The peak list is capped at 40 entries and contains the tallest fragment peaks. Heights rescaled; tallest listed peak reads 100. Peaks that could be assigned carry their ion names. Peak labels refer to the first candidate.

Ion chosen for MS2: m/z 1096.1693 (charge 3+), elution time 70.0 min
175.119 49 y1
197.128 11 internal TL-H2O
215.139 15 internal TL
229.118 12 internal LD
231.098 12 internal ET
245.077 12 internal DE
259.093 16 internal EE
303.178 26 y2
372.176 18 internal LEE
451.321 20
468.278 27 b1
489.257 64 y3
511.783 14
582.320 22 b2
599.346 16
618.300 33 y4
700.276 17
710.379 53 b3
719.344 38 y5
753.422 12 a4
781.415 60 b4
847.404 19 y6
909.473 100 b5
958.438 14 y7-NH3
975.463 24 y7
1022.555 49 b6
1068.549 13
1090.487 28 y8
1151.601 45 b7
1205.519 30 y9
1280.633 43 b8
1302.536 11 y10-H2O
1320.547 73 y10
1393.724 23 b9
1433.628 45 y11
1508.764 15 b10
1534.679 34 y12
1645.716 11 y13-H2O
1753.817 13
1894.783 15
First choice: [TMTpro]-YNQAQLEELDDETLDDDQQTEWQR (prob. 99%)
Molecular formula: C132[13C]7H209N35[15N]2O55; Precursor mass error: -0.3 ppm; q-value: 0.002; From protein: Exportin-6 (Xpo6, Q924Z6); Position in protein: 465-488; Taxon: Mus musculus; Precursor neutral mass: 3285.486 Da; Order taken from the database: D11-E12

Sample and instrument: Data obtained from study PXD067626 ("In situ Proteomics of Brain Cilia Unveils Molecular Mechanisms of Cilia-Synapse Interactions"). This sample is of Mus musculus origin. Sample details: extract: streptavidin-enriched biotinylated proteins; fraction: fraction 1. Peptides were generated by digestion with trypsin. The fragmentation method was HCD.